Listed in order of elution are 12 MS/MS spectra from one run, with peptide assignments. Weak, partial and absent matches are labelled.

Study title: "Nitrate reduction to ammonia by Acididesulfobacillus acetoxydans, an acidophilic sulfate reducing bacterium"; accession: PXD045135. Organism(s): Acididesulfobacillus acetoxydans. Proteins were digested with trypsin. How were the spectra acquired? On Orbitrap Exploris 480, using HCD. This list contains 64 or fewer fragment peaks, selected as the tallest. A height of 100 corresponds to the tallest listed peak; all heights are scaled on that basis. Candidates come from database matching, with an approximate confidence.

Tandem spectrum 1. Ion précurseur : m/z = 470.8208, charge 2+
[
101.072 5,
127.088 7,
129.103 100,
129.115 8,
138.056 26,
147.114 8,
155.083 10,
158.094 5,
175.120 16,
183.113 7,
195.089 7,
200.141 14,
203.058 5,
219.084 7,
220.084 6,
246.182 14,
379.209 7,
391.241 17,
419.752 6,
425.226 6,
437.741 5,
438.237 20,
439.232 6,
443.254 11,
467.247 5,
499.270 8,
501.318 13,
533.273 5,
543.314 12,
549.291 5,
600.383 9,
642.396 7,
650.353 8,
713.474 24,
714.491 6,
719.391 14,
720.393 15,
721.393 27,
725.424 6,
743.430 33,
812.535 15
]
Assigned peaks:
ion	m/z
y1 +K	147.114
y4 +PTR	501.318
y5 +V	600.383
y6 +L	713.474
y7 +V	812.535
y1-H2O	129.103
Imm-R	129.115
Top candidate: KVLVPTRK
Conf.: 0.90
Elemental formula: C43H81N13O10 | Monoisotopic mass: 939.6229 Da

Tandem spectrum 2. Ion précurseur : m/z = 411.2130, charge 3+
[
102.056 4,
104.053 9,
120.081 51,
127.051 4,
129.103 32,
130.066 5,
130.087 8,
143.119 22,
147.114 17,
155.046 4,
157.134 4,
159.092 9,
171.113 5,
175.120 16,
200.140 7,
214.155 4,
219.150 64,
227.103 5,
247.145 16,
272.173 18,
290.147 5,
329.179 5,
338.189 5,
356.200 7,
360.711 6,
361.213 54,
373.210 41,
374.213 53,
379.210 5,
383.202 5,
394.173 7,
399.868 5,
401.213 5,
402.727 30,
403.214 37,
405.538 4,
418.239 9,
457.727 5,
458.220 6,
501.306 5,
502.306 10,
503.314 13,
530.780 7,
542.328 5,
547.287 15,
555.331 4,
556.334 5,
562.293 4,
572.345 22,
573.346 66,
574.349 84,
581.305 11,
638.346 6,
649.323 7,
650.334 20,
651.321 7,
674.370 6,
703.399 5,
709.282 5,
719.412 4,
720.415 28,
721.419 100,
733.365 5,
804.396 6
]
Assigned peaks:
ion	m/z
y1 +R	175.120
y2 +D	290.147
y3 +K	418.239
y4 +E	547.287
y5 +W	733.365
y6 +A	804.396
y8++ +KQ	530.780
y3-NH3	401.213
y7-H2O++	457.727
y7-NH3++	458.220
b2-NH3	155.046
a3	272.173
precursor-NH3+++	405.538
Imm-E	102.056
Imm-W	159.092
Top candidate: GNKQAWEKDR
Conf.: 0.90
Elemental formula: C52H82N18O17 | Monoisotopic mass: 1230.6105 Da
Likely interfering peptide: VFAKPEK (2+, m/z 409.74): y1 147.114, b2 247.145, y3 373.210, y4 501.306, y5 572.345, y6 719.412

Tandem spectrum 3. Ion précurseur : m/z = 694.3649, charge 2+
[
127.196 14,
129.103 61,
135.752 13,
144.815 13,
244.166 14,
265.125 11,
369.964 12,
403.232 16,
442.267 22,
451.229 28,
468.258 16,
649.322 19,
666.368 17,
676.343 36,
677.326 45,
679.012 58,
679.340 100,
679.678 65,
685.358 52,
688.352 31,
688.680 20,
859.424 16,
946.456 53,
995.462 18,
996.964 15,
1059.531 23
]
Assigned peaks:
ion	m/z
y4	403.232
y9	859.424
y10 +S	946.456
y11 +L	1059.531
b4	442.267
y1-H2O	129.103
precursor-H2O++	685.358
Top candidate: EAKLSGGNVEGAQK
Conf.: 0.90
Elemental formula: C57H98N18O22 | Monoisotopic mass: 1386.7103 Da

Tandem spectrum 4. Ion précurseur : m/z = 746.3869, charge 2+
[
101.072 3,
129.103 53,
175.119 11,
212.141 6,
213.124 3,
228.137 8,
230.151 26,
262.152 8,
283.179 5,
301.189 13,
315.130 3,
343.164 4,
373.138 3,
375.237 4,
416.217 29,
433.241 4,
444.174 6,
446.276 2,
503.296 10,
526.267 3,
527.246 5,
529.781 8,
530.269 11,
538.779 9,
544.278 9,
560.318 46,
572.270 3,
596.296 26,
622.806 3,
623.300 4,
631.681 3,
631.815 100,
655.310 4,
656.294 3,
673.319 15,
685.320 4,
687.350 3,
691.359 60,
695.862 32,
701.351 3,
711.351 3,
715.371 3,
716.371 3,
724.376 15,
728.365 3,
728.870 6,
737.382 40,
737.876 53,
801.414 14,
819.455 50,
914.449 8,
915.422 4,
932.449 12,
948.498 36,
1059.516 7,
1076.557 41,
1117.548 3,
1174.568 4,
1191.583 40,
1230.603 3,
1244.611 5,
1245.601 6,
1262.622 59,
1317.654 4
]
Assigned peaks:
ion	m/z
y1 +R	175.119
y2 +S	262.152
y3 +L	375.237
y4 +A	446.276
y5 +G	503.296
y6 +G	560.318
y7 +M	691.359
y8 +K	819.455
y9 +E	948.498
y10 +Q	1076.557
y10++	538.779
y11 +D	1191.583
y11++	596.296
y12 +A	1262.622
y12++	631.815
y13++ +K	695.862
b2 +TK	230.151
b3 +A	301.189
b4 +D	416.217
b5 +Q	544.278
b6 +E	673.319
b7 +K	801.414
b8 +M	932.449
b13	1317.654
y10-H2O++	529.781
y10-NH3++	530.269
y11-NH3	1174.568
y12-H2O	1244.611
y12-NH3	1245.601
y12-H2O++	622.806
y12-NH3++	623.300
y13-NH3++	687.350
b2-H2O	212.141
b2-NH3	213.124
b3-H2O	283.179
b5-H2O	526.267
b5-NH3	527.246
b6-H2O	655.310
b6-NH3	656.294
b8-H2O	914.449
b8-NH3	915.422
precursor-H2O++	737.382
precursor-NH3++	737.876
int. ADQ	315.130
int. DQE	373.138
int. ADQE	444.174
Imm-Q	101.072
Top candidate: TKADQEKMGGALSR
Conf.: 0.99
Elemental formula: C60H106N20O22S | Monoisotopic mass: 1490.7511 Da

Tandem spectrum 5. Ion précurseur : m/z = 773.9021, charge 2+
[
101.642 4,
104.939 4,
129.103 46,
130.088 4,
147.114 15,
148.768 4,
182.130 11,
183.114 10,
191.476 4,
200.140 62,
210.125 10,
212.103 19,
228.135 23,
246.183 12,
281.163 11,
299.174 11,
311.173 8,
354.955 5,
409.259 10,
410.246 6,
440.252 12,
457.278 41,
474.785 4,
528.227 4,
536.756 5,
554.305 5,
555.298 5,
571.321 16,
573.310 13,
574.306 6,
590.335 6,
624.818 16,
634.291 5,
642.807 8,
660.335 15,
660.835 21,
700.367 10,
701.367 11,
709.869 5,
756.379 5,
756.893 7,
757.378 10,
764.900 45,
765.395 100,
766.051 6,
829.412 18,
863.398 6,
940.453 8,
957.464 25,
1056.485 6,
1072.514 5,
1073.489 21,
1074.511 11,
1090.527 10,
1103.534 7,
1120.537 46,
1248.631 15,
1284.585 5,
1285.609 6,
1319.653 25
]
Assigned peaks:
ion	m/z
y1 +K	147.114
y2 +V	246.183
y4 +PN	457.278
y5 +N	571.321
y6 +E	700.367
y7 +E	829.412
y8 +Q	957.464
y9 +Y	1120.537
y10 +K	1248.631
y10++	624.818
y11 +A	1319.653
y11++	660.335
y12++ +V	709.869
b2 +QV	228.135
b3 +A	299.174
b5 +KY	590.335
b9	1090.527
y1-H2O	129.103
y1-NH3	130.088
y4-NH3	440.252
y5-NH3	554.305
y8-NH3	940.453
b2-H2O	210.125
b3-H2O	281.163
b4-H2O	409.259
b4-NH3	410.246
b5-NH3	573.310
b6-NH3	701.367
b9-H2O	1072.514
b9-NH3	1073.489
b9-H2O++	536.756
b11-NH3	1284.585
b11-NH3++	642.807
a2	200.140
precursor-H2O++	764.900
precursor-NH3++	765.395
int. NP	212.103
int. PNV	311.173
y11++ isotope	660.835
Top candidate: QVAKYQEENPNVK
Conf.: 0.99
Elemental formula: C67H107N19O23 | Monoisotopic mass: 1545.7787 Da

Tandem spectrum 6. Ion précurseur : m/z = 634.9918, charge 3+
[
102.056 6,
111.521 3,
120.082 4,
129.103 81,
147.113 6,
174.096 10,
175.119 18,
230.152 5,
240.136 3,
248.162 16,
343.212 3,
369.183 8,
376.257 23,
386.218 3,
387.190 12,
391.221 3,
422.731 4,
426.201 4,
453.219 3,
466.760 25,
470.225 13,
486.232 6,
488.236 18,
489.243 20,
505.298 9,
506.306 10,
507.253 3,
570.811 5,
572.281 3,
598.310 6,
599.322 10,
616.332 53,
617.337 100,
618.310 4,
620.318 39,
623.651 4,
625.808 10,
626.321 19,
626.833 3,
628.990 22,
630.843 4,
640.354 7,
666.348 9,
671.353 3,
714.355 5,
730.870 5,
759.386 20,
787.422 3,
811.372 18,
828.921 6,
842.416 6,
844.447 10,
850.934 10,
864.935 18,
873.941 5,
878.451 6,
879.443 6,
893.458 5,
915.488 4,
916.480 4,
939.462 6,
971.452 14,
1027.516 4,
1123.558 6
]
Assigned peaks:
ion	m/z
y1 +R	175.119
y3 +PA	343.212
y9++	466.760
y14++	666.348
y15++ +E	730.870
y16++ +G	759.386
b4	386.218
b6 +GE	572.281
b8 +AA	714.355
b10 +AG	842.416
b11 +E	971.452
b11++	486.232
b19++	864.935
y6-NH3	640.354
y7-NH3	787.422
y8-NH3	844.447
y8-NH3++	422.731
y9-NH3	915.488
y17-NH3++	828.921
precursor-H2O+++	628.990
Imm-E	102.056
Imm-F	120.082
Top candidate: TGARGEAAAGEAGFGRTPAR
Conf.: 0.90
Elemental formula: C78H127N29O27 | Monoisotopic mass: 1901.9456 Da

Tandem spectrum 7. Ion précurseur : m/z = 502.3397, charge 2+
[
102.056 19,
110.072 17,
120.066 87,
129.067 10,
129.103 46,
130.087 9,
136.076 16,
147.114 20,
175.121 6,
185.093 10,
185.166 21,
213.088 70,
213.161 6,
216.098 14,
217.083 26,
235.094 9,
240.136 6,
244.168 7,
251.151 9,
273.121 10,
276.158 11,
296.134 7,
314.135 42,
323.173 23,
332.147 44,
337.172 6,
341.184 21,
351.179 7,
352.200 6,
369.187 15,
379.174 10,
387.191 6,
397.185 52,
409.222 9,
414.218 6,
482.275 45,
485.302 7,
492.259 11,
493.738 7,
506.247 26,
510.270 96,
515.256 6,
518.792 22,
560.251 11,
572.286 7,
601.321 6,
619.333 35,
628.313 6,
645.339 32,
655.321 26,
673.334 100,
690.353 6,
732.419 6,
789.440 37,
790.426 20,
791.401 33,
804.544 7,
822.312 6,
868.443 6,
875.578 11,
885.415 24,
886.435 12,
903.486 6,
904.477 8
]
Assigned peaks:
ion	m/z
y1 +K	147.114
y7	804.544
y8 +A	875.578
y1-H2O	129.103
y1-NH3	130.087
b3-NH3	240.136
Top candidate: KAGIFVLKK
Conf.: 0.90
Elemental formula: C49H86N12O10 | Monoisotopic mass: 1002.6590 Da
Likely interfering peptide: TGTHIYPDT (2+, m/z 502.74): y1 120.066, y2 235.094, y3 332.147, b4 397.185, b5 510.270, b6 673.334, b8 885.415

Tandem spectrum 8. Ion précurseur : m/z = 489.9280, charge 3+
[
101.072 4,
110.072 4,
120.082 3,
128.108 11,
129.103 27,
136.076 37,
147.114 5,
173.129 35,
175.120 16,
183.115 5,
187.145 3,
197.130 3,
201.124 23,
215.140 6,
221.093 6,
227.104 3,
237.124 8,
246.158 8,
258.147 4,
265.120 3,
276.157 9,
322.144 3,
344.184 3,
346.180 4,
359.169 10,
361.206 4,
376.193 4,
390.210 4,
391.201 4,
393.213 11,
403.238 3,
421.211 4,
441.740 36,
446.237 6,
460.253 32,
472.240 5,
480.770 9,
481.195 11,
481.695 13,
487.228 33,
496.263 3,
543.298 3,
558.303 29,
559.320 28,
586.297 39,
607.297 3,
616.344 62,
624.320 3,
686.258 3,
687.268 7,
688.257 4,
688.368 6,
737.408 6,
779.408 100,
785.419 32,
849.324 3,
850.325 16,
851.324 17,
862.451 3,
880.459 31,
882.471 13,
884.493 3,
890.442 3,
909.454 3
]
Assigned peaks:
ion	m/z
y1 +R	175.120
y2 +A	246.158
y4 +AE	446.237
y5 +I	559.320
y6 +E	688.368
y7 +P	785.419
y7++	393.213
y8 +P	882.471
y8++	441.740
b3 +RSD	359.169
b4 +Q	487.228
b5 +V	586.297
b8 +PPE	909.454
a5	558.303
Imm-Q	101.072
Top candidate: RSDQVPPEIAEAR
Conf.: 0.99
Elemental formula: C61H102N20O22 | Monoisotopic mass: 1466.7478 Da
Likely interfering peptide: VTYGVGVER (2+, m/z 490.27): b2 201.124, b4 421.211, y4 460.253, y6 616.344, y7 779.408, y8 880.459

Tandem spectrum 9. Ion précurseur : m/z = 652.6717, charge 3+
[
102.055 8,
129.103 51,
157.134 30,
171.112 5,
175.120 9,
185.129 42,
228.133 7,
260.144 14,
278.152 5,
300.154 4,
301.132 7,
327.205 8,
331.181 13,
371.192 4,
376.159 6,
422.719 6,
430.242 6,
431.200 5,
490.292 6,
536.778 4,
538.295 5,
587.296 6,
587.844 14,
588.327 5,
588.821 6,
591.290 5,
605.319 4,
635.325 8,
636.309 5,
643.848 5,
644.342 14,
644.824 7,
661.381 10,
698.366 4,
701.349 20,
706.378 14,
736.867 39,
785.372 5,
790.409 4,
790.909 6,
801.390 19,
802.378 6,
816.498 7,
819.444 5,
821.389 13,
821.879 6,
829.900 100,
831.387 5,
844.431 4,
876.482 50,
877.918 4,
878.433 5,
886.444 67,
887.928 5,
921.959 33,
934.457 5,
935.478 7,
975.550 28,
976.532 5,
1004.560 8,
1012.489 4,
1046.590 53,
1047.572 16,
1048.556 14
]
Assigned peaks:
ion	m/z
y1 +R	175.120
y10++	536.778
y13++ +NNT	701.349
y14++ +A	736.867
y15++ +E	801.390
y16++ +G	829.900
y17++ +L	886.444
y18++ +A	921.959
b2 +IA	185.129
y6-H2O	698.366
y12-H2O++	635.325
y16-NH3++	821.389
a2	157.134
int. LG	171.112
int. ALGE	371.192
Imm-E	102.055
Top candidate: IALGEANNTVEGAAANRER
Conf.: 0.99
Elemental formula: C79H134N28O30 | Monoisotopic mass: 1954.9821 Da
Likely interfering peptide: MKAVGITDTTLR (2+, m/z 653.37): b2 260.144, b3 331.181, y6 706.378, y8 876.482, y9 975.550, y10 1046.590

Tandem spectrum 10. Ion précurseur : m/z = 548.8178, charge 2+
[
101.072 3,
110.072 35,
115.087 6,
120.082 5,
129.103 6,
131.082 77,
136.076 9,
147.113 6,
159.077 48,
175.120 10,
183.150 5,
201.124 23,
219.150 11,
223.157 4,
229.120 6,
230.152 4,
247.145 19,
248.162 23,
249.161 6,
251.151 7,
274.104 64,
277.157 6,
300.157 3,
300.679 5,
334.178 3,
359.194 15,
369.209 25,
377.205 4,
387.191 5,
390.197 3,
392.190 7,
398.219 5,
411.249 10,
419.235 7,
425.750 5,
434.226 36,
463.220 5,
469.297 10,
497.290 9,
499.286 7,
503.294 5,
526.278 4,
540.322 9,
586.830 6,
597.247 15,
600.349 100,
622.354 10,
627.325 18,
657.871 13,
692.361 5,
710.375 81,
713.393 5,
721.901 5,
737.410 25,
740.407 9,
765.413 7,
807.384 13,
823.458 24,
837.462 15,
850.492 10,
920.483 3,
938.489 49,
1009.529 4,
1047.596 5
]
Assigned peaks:
ion	m/z
y1 +R	175.120
y5	503.294
y6 +P	600.349
y6++	300.679
y7 +H	737.410
y7++	369.209
y8 +I	850.492
y8++	425.750
y9++ +F	499.286
b2 +VF	247.145
b4 +IH	497.290
a2	219.150
a4	469.297
int. FIH	398.219
Imm-H	110.072
Imm-F	120.082
Top candidate: VFIHPSLAGR
Conf.: 0.99
Elemental formula: C51H81N15O12 | Monoisotopic mass: 1095.6189 Da
Likely interfering peptide: SADIYLGETK (2+, m/z 548.78): y1 147.113, b2 159.077, y2 248.162, b3 274.104, y3 377.205, b4 387.191, y4 434.226, y6 710.375, y7 823.458, y8 938.489, y9 1009.529

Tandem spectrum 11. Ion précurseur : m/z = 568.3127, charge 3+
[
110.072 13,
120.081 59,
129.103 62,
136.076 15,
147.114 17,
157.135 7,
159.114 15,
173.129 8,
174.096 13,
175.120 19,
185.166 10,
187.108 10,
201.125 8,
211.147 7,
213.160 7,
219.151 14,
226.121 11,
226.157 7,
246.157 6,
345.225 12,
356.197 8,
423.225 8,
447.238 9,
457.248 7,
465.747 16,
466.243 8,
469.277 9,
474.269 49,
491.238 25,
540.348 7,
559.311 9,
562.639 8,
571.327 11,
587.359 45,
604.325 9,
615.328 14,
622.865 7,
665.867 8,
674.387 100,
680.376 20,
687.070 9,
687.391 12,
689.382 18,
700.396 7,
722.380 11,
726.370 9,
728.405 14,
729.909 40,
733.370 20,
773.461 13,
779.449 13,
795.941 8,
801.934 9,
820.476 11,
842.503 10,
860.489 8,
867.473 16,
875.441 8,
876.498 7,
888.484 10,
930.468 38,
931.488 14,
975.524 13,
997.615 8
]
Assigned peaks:
ion	m/z
y1 +R	175.120
y2 +A	246.157
y3 +V	345.225
y4 +E	474.269
y5 +L	587.359
y6 +S	674.387
y7 +V	773.461
y8 +D	888.484
y9 +S	975.524
b4	447.238
b6 +PA	615.328
b7 +L	728.405
b9 +SD	930.468
b9++	465.747
y4-NH3	457.248
y11-H2O++	571.327
b7-NH3++	356.197
precursor-NH3+++	562.639
int. VS-CO	159.114
int. LS-CO	173.129
int. VS	187.108
int. LS	201.125
int. KP	226.157
Imm-F	120.081
Top candidate: FGNKPALSDVSLEVAR
Conf.: 0.99
Elemental formula: C75H123N21O24 | Monoisotopic mass: 1701.9050 Da

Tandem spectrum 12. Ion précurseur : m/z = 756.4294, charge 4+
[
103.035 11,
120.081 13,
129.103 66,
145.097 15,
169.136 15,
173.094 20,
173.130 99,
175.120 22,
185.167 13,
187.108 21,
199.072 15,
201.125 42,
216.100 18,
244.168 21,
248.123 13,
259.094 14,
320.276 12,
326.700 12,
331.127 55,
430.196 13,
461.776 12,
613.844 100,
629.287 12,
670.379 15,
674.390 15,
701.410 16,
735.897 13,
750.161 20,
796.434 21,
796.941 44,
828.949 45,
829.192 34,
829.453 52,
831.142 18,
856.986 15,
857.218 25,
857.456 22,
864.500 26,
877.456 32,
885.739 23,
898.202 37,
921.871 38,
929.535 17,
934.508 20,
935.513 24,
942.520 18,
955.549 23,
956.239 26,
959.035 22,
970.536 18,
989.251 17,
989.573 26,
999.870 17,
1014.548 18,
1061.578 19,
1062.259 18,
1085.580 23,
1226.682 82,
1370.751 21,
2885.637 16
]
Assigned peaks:
ion	m/z
y1 +R	175.120
y8	929.535
y11 +PEA	1226.682
y11++	613.844
y12++ +I	670.379
b2 +TV	201.125
b13	1370.751
a2	173.130
Top candidate: TVEEQLSILKTGAAEIIPEAELAAKLER
Conf.: 0.60